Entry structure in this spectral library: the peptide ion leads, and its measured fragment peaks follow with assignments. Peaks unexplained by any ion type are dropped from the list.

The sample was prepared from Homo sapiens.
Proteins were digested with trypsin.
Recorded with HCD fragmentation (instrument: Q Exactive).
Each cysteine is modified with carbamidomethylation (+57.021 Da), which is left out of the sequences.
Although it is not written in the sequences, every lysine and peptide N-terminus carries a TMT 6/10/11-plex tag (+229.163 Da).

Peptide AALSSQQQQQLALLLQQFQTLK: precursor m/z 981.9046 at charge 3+
'120.081','7' (immonium F)
'199.181','6' (internal LL-CO)
'227.175','7' (internal LL)
'230.170','34' (whole tag)
'242.150','17' (internal QL)
'257.124','56' (internal QQ)
'276.134','11' (internal QF)
'298.213','11' (internal LAL)
'301.207','12' (b1)
'313.187','12' (internal QLA)
'370.208','12' (internal QQL)
'372.244','25' (b2)
'376.275','100' (y1)
'385.183','15' (internal QQQ)
'485.328','47' (b3)
'489.360','41' (y2)
'572.360','41' (b4)
'590.407','52' (y3)
'641.386','9' (b5-H2O)
'659.392','26' (b5)
'701.440','14' (y4-NH3)
'718.466','32' (y4)
'759.456','7' (a6)
'769.440','12' (b6-H2O)
'787.451','69' (b6)
'865.534','55' (y5)
'887.513','6' (a7)
'915.510','75' (b7)
'976.566','13' (y6-NH3)
'993.593','30' (y6)
'1015.572','7' (a8)
'1043.568','66' (b8)
'1104.626','16' (y7-NH3)
'1121.652','31' (y7)
'1171.626','31' (b9)
'1234.735','33' (y8)
'1299.684','18' (b10)
'1347.822','13' (y9)
'1412.768','11' (b11)
'1483.806','15' (b12)
'1596.894','8' (b13)
Est. probability: 0.99

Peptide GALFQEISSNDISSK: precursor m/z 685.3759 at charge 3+
'120.081','36' (immonium F)
'175.071','5' (internal SS)
'201.124','8' (internal IS)
'202.083','6' (internal SN)
'230.077','6' (internal ND)
'230.170','60' (whole tag)
'258.108','10' (internal QE)
'276.134','7' (internal FQ)
'287.192','5' (b1)
'317.109','10' (internal SND)
'330.234','7' (a2)
'358.229','23' (b2)
'376.276','37' (y1)
'404.141','11' (internal SSND)
'443.319','9' (a3)
'463.308','36' (y2)
'471.313','83' (b3)
'532.330','5' (y3-H2O)
'550.340','100' (y3)
'590.385','11' (a4)
'618.381','60' (b4)
'663.424','24' (y4)
'718.446','9' (a5)
'746.440','48' (b5)
'778.451','14' (y5)
'847.486','17' (a6)
'874.482','5' (y6-H2O)
'875.482','88' (b6)
'892.495','8' (y6)
'960.573','5' (a7)
'979.531','7' (y7)
'988.565','14' (b7)
'1049.529','5' (y8-NH3)
'1066.556','10' (y8)
'1075.598','5' (b8)
Est. probability: 0.99